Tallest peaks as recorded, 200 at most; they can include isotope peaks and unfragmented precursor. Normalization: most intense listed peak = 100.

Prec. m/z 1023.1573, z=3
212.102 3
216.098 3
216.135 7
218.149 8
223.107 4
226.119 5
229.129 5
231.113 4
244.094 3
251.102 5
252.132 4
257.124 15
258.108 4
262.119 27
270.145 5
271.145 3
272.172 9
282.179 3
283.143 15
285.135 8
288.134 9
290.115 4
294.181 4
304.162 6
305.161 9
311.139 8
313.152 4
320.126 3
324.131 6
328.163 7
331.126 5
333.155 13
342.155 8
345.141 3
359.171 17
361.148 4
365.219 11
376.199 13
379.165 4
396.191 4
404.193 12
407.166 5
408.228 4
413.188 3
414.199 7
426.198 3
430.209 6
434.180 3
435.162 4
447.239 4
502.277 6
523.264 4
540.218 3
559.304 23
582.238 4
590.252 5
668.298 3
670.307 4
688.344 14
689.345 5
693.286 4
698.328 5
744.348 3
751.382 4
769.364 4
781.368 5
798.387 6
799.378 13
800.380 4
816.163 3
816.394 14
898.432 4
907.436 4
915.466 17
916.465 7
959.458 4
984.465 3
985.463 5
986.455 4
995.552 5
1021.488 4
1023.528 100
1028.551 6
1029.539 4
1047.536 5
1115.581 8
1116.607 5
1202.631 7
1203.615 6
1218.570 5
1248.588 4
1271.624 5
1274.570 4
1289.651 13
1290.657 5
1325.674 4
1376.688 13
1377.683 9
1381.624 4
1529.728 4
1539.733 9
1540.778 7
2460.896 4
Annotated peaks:
mz,ion
218.149,y2
365.219,y3
502.277,y4
559.304,y5
688.344,y6
816.394,y7
915.466,y8
1028.551,y9
1115.581,y10
1202.631,y11
1289.651,y12
1376.688,y13
1539.733,y14
262.119,b3
333.155,b4
404.193,b5
590.252,b7
1218.570,b14
1381.624,b15
798.387,y7-H2O
799.378,y7-NH3
898.432,y8-NH3
1271.624,y12-H2O
985.463,b11-H2O
1274.570,b26-H2O^2
305.161,a4
376.199,a5
216.098,internal-AGS
216.135,internal-SK
223.107,internal-SY-CO
251.102,internal-SY
252.132,internal-PTA-H2O
257.124,internal-GGAA
258.108,internal-QE
270.145,internal-PTA
283.143,internal-YF-CO
285.135,internal-HF
311.139,internal-YF
324.131,internal-EGH
342.155,internal-GHF
345.141,internal-AADS
414.199,internal-VQEG
689.345,y6 iso1
800.380,y7-NH3 iso1
916.465,y8 iso1
1290.657,y12 iso1
1377.683,y13 iso1
Ranked matches:
1. FGGAAADSKPTAGSYFYSSSSLVQEGHFAK | 0.99
PTMs: none
Monoisotopic mass: 3066.4359 Da
Error: +4.6 ppm
Share of listed intensity explained: 53%
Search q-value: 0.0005
Protein match: Radial spoke protein 10 (RSP10, Q27YU4)
Species: Chlamydomonas reinhardtii
Neutral mass: 3066.450 Da
Order not fixed by the main ion series: F1-G3, A6-D7, S8-S14, A29-K30

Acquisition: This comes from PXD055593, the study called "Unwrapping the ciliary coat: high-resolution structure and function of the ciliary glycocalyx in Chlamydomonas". The biological source of the sample is Chlamydomonas reinhardtii. Sample conditions: strain: M32; genotype: wild type; material: isolated cilia. The protease used was trypsin. MS2 spectra: HCD, acquired on Q Exactive HF.